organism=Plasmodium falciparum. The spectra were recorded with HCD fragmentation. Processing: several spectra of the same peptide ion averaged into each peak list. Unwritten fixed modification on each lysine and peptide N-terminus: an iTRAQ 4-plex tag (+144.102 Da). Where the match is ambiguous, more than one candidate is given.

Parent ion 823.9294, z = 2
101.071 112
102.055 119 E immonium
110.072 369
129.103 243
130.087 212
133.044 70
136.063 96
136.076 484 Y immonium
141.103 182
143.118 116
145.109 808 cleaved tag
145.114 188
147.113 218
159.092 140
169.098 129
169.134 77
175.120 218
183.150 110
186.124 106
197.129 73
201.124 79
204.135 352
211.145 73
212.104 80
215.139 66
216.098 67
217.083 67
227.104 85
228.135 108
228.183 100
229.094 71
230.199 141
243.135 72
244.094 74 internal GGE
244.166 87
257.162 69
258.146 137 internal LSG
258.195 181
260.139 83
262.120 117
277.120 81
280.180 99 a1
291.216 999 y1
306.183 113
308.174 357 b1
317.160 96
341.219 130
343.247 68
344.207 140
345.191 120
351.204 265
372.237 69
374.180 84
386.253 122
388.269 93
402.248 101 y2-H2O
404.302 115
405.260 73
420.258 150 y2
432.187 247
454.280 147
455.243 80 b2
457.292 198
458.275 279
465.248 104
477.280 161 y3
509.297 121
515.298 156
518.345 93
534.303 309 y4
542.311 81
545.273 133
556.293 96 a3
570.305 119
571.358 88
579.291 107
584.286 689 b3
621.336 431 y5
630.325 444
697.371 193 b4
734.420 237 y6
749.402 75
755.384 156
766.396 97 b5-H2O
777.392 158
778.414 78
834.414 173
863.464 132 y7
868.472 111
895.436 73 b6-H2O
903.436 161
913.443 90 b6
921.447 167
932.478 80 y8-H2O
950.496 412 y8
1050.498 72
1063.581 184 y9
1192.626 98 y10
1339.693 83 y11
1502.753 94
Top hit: YFEISELSGGEK
Conf.: 99%
Alternatives: n/a
Mods: only the fixed ones
Matched intensity: 41%
Stretches of unproven order: none